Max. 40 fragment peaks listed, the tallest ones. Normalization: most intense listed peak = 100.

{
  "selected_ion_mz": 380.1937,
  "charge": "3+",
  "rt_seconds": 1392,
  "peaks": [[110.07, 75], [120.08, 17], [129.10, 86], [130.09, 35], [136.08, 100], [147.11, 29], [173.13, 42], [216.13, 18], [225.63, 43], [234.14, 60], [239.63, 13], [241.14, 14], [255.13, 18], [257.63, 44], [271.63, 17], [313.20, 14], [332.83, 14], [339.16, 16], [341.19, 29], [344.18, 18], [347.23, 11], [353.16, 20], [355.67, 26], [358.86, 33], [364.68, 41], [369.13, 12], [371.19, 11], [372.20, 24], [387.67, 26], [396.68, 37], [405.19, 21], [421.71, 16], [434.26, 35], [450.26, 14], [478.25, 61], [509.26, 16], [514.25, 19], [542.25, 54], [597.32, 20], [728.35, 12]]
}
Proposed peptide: RTM(ox)HYSISK
Reliability: 99%
Modified residues: oxidation on M3
Elemental formula: C48H79N15O15S
Theoretical neutral mass: 1137.5601 Da
Matched intensity: 66%
Bond coverage: 6 of 8
From protein: Vascular endothelial growth factor receptor 1 (FLT1, P17948)
Protein positions: 598-606
Fragment annotation:
mz,ion
147.11,y1
234.14,y2
347.23,y3
434.26,y4
597.32,y5
405.19,b3
542.25,b4
271.63,b4++
353.16,b5++
396.68,b6++
129.10,y1-H2O
130.09,y1-NH3
216.13,y2-H2O
341.19,b3-CH4SO
478.25,b4-CH4SO
728.35,b6-CH4SO
387.67,b6-H2O++
514.25,a4
358.86,precursor-CH4SO+++
110.07,immonium H
136.08,immonium Y

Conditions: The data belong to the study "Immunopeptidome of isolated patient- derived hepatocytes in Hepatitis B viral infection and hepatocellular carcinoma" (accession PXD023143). Sample species: Homo sapiens. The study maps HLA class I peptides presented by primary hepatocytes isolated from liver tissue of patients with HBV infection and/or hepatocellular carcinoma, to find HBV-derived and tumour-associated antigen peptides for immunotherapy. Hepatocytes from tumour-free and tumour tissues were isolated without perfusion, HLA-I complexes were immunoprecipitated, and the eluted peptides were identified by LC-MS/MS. Recorded for this sample: extract: HLA-I bound peptides (immunoprecipitation). The peptides under study were measured in the absence of a protease digestion step. Note that the data were acquired on Orbitrap Fusion Lumos with HCD fragmentation.